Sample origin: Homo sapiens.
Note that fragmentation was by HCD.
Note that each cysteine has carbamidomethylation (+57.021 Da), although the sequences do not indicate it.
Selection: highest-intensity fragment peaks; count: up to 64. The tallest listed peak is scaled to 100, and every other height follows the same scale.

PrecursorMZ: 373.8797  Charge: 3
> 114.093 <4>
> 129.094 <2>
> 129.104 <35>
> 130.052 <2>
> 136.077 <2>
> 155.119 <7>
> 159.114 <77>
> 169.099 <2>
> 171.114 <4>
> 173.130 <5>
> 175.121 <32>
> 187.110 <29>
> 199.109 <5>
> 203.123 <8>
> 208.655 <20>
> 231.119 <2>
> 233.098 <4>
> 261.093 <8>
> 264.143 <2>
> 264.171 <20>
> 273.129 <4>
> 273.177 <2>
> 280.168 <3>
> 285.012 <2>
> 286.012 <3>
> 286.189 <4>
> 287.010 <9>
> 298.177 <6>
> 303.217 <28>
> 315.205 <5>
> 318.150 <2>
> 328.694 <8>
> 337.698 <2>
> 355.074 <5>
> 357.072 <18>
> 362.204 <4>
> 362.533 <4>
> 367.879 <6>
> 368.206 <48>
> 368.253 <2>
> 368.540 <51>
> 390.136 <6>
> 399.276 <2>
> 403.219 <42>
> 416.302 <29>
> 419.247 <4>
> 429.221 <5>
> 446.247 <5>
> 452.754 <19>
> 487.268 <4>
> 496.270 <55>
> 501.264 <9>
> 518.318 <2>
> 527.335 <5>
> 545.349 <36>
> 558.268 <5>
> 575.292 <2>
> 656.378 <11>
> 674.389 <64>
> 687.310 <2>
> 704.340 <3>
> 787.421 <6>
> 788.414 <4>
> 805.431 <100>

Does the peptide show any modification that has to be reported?
None to report.

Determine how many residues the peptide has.
The peptide is 9 residues long.

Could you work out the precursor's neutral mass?
1118.617 Da, which is the difference m/z − 1.00728 multiplied by 3.

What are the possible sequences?
KSVMEELKR (99%)

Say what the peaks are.
- internal SV-CO, 159.114
- internal SV-H2O, 169.099
- y(1), 175.121
- internal SV, 187.110
- b(2)-NH3, 199.109
- internal VM-CO, 203.123
- y(3)++, 208.655
- internal VM, 231.119
- internal ME-CO, 233.098
- internal ME, 261.093
- y(4)-H2O++, 264.171
- y(4)++, 273.177
- y(2)-NH3, 286.189
- b(3)-NH3, 298.177
- y(2), 303.217
- b(3), 315.205
- internal SVM, 318.150
- y(5)-H2O++, 328.694
- y(5)++, 337.698
- precursor-H2O+++, 367.879
- precursor-NH3+++, 368.206
- precursor-NH3+++ isotope, 368.540
- internal MEE, 390.136
- y(3)-NH3, 399.276
- y(6)++, 403.219
- y(3), 416.302
- b(4)-NH3, 429.221
- b(4), 446.247
- y(7)++, 452.754
- y(8)-H2O++, 487.268
- y(8)++, 496.270
- y(4)-H2O, 527.335
- y(4), 545.349
- b(5)-NH3, 558.268
- b(5), 575.292
- y(5)-H2O, 656.378
- y(5), 674.389
- b(6)-NH3, 687.310
- b(6), 704.340
- y(6)-H2O, 787.421
- y(6), 805.431

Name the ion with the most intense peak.
Peak at m/z 805.431, assigned y(6): the last 6 residues (MEELKR), charge 1+.

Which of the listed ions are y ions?
y1, y2, y3, y4, y5, y6, y7 and y8.

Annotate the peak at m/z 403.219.
That's y(6)++ at m/z 403.219, in other words the last 6 residues (MEELKR), charge 2+.